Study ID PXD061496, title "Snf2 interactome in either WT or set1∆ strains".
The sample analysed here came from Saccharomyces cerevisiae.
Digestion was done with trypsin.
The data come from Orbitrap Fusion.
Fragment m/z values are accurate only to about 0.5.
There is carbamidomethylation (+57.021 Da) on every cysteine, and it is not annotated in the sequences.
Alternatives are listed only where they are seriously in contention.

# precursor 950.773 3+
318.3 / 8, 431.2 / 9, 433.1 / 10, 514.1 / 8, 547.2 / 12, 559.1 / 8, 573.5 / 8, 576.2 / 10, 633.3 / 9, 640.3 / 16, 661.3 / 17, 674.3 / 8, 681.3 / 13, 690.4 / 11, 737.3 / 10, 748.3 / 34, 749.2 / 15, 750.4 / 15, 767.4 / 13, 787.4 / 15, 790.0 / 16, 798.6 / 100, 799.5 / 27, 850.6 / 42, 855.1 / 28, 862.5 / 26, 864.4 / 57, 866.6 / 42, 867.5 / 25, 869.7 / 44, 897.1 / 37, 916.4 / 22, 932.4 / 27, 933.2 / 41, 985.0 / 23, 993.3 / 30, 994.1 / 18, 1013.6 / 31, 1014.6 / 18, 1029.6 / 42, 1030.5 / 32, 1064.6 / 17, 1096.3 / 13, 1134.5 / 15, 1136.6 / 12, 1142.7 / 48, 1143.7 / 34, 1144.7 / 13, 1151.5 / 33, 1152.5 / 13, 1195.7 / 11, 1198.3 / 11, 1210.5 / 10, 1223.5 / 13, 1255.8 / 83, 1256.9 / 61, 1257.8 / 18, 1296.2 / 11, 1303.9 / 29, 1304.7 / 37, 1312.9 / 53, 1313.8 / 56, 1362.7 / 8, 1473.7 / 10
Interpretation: ILPLSNEVFEISENNSDSNSNNN(deam)GNK
ID confidence: likely
Competing matches: ILPLSNEVFEISENNSDSNSNNNGN(deam)K - unlikely; ILPLSNEVFEISENNSDSNSNN(deam)NGNK - unlikely
The doubt is over which residue is modified.
Source protein: SWI/SNF chromatin-remodeling complex subunit SWI1 (SWI1, P09547)
Protein positions: 1154-1179
Observed mass: 2849.297 Da
Peaks accounted for, assuming the first: 318.3 [y3+ +GNK] | 547.2 [y5+ +NN(deam)] | 661.3 [y6+ +N] | 748.3 [y7+ +S] | 862.5 [y8+ +N] | 1064.6 [y10+ +DS] | 1151.5 [y11+ +S] | 633.3 [y12++ +N] | 690.4 [y13++ +N] | 798.6 [y15++ +SE] | 855.1 [y16++ +I] | 993.3 [y18++ +FE] | 1312.9 [y24++] | 767.4 [b7+] | 866.6 [b8+ +V] | 1013.6 [b9+ +F] | 1142.7 [b10+ +E] | 1255.8 [b11+ +I] | 850.6 [b15++] | 932.4 [y9-NH3+] | 1134.5 [y11-NH3+] | 1362.7 [y13-NH3+] | 681.3 [y13-H2O++] | 750.4 [b7-NH3+] | 749.2 [y7+ M+1] | 867.5 [b8+ M+1] | 1014.6 [b9+ M+1] | 1143.7 [b10+ M+1] | 1256.9 [b11+ M+1]